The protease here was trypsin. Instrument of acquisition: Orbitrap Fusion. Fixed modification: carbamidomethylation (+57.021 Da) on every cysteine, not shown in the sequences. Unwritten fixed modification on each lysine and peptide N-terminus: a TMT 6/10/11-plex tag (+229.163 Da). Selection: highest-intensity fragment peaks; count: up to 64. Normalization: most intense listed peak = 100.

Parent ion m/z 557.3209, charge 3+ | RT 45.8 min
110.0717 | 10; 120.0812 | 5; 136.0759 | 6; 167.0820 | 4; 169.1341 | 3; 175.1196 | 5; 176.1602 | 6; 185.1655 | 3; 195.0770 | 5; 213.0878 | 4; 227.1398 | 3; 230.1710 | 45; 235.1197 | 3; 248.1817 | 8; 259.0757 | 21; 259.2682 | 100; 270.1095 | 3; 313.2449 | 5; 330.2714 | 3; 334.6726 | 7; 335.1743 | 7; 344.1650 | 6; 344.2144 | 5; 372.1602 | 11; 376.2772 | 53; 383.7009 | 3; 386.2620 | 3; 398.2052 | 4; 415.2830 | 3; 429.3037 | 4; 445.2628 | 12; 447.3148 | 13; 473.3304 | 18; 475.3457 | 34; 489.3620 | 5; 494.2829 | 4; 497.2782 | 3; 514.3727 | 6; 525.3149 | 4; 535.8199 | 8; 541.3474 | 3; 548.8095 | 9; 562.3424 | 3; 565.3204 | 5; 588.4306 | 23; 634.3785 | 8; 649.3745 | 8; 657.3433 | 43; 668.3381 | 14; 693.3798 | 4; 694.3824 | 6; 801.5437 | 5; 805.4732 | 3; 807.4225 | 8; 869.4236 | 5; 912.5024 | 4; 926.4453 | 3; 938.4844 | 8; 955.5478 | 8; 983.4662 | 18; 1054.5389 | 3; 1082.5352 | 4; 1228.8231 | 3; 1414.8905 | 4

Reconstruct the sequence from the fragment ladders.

Given a precursor m/z of 557.3209 and a charge of 3+, the neutral mass equals 1668.941 Da.

y ladder, read from the C-terminal end, beginning with water plus a proton (19.018):
y1 376.2772: +357.2594 = K(+229.16)
y2 475.3457: +99.0685 = V
y3 588.4306: +113.0849 = L/I
y? 801.5437: +213.1131 = tentatively G + R, or N + V, order unknown
Subtract the last y ion from the whole peptide (MH+): 868.40 = an unassigned stretch

Starting from a proton (1.007), the b series reads from the N-terminus:
b1 344.2144: +343.2071 = N with the terminal +229.16
b2 445.2628: +101.0484 = T
b4 657.3433: +212.0805 = tentatively D + P, order unknown
b6 869.4236: +212.0803 = tentatively D + P, order unknown
b7 926.4453: +57.0217 = G
b8 983.4662: +57.0209 = G
b9 1082.5352: +99.0690 = V
What is left from the last b ion to MH+ less water: 569.40 = an unassigned stretch

The steps fix NT[212.0805 Da][212.0803 Da]GGVLVK, where a mass stands for residues that they leave open. L is written for L/I.

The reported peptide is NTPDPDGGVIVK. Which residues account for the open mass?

PD weighs 212.080, for the gap of 212.0805.
PD weighs 212.080, for the gap of 212.0803.
Calculated mass 1668.945 Da; observed 1668.941 Da.

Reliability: 0.99
Ions assigned:
376.2772: y1
475.3457: y2
588.4306: y3
801.5437: y6
344.2144: b1
445.2628: b2
657.3433: b4
869.4236: b6
926.4453: b7
983.4662: b8
1082.5352: b9
1054.5389: a9
270.1095: internal-PDG
230.1710: intact tag